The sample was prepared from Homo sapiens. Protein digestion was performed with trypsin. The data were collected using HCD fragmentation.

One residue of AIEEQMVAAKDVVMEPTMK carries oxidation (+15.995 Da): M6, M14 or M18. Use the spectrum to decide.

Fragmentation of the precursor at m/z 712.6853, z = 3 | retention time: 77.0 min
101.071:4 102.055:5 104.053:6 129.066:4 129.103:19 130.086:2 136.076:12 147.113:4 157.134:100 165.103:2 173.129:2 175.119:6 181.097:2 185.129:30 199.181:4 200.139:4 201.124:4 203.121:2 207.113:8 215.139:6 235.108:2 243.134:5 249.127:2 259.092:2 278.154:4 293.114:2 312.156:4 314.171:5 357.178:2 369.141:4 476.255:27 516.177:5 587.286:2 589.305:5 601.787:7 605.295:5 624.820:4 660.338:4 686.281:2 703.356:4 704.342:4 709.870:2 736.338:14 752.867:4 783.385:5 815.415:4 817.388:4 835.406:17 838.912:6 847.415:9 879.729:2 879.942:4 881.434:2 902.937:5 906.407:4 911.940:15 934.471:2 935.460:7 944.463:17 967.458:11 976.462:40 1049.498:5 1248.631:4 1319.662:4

Site = M6; peptide = AIEEQM[+15.9949]VAAKDVVMEPTMK. When tested against b(11)^2+ at 601.787, y(6) at 736.338 and y(7) at 835.406, the placement at M6 holds and the placement at M14 does not. Agreement with y(4) at 476.255, y(6) at 736.338 and y(7) at 835.406 is found for M6 but not for M18.

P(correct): 0.99
Assignments: 101.071 immonium Q, 102.055 immonium E, 104.053 immonium M, 129.103 y(1)-H2O, 130.086 y(1)-NH3, 147.113 y(1), 157.134 a(2), 181.097 y(3)-H2O^2+, 185.129 b(2), 200.139 internal AK, 215.139 internal IE-CO, 243.134 internal IE, 259.092 internal EE, 278.154 y(2), 314.171 b(3), 476.255 y(4), 587.286 y(5)-H2O, 589.305 y(10)^2+, 601.787 b(11)^2+, 605.295 y(5), 624.820 y(11)^2+, 660.338 y(12)^2+, 709.870 y(13)^2+, 736.338 y(6), 783.385 y(14)^2+, 815.415 y(15)-CH4SO^2+, 835.406 y(7), 838.912 y(15)-NH3^2+, 847.415 y(15)^2+, 879.942 y(16)-CH4SO^2+, 902.937 y(16)-H2O^2+, 911.940 y(16)^2+, 934.471 y(8), 944.463 y(17)-CH4SO^2+, 967.458 y(17)-H2O^2+, 976.462 y(17)^2+, 1049.498 y(9), 1248.631 y(11), 1319.662 y(12)